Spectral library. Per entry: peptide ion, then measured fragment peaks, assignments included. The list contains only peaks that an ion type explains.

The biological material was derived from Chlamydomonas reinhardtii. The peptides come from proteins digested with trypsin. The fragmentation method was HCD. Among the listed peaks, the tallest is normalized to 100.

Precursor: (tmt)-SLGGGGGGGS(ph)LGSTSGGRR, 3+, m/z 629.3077
112.087;22 (R-NH3 immonium)
172.071;4 (GGG internal)
175.118;69 (y1)
230.169;100 (cleaved tag)
266.650;11 (y5^2+)
289.206;9 (a1)
317.174;7 (y6^2+)
317.201;34 (b1)
380.195;10 (y8-H2O^2+)
388.238;14 (y3)
389.200;10 (y8^2+)
402.290;9 (a2)
428.234;10 (y4-NH3)
430.285;23 (b2)
445.262;5 (y4)
445.742;12 (y9^2+)
459.310;7 (a3)
487.305;29 (b3)
515.266;20 (y5-NH3)
532.295;9 (y5)
544.327;28 (b4)
573.354;7 (a5)
596.646;98 (precursor-H3PO4^3+)
601.349;27 (b5)
616.314;11 (y6-NH3)
658.368;28 (b6)
679.827;16 (y17-H3PO4^2+)
687.397;4 (a7)
703.346;10 (y7-NH3)
715.391;40 (b7)
736.371;4 (y18-H3PO4^2+)
759.383;12 (y8-H2O)
760.367;37 (y8-NH3)
772.412;36 (b8)
777.395;8 (y8)
801.443;8 (a9)
807.403;13 (b18-H3PO4^2+)
829.433;29 (b9)
898.452;23 (b10-H3PO4)
P(correct): 0.98

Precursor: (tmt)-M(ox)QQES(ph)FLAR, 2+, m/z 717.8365
112.087;9 (R-NH3 immonium)
120.080;11 (F immonium)
158.092;24 (y1-NH3)
175.118;100 (y1)
229.128;24 (y2-NH3)
230.169;66 (cleaved tag)
246.155;19 (y2)
342.212;8 (y3-NH3)
359.239;8 (y3)
377.205;9 (b1)
441.264;17 (b2-CH4SO)
506.307;20 (y4)
569.322;21 (b3-CH4SO)
575.327;19 (y5-H3PO4)
633.321;7 (b3)
668.845;51 (precursor-H3PO4^2+)
698.364;20 (b4-CH4SO)
704.369;15 (y6-H3PO4)
831.383;8 (b5-H3PO4)
832.427;16 (y7-H3PO4)
960.487;29 (y8-H3PO4)
978.445;9 (b6-H3PO4)
P(correct): 0.99

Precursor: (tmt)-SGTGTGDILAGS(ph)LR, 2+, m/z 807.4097
112.086;6 (R-NH3 immonium)
158.092;4 (y1-NH3)
175.118;21 (y1)
230.169;31 (cleaved tag)
288.202;6 (y2)
317.201;7 (b1)
374.221;2 (b2)
414.244;2 (y4-H3PO4)
447.276;2 (a3)
475.270;5 (b3)
485.281;2 (y5-H3PO4)
532.290;1 (b4)
598.364;2 (y6-H3PO4)
711.448;25 (y7-H3PO4)
758.416;100 (precursor-H3PO4^2+)
787.378;2 (b7-H2O)
805.385;42 (b7)
918.468;11 (b8)
1031.549;8 (b9)
1041.558;2 (y11-H3PO4)
1102.591;5 (b10)
1199.635;3 (y13-H3PO4)
P(correct): 0.99

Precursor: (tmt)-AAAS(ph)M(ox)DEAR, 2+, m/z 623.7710
112.086;16 (R-NH3 immonium)
158.092;31 (y1-NH3)
175.119;100 (y1)
230.170;71 (cleaved tag)
246.155;95 (y2)
273.212;21 (a1)
301.207;34 (b1)
372.244;35 (b2)
375.199;66 (y3)
443.282;11 (b3)
512.303;14 (b4-H3PO4)
574.782;60 (precursor-H3PO4^2+)
659.334;11 (b5-H3PO4)
P(correct): 0.99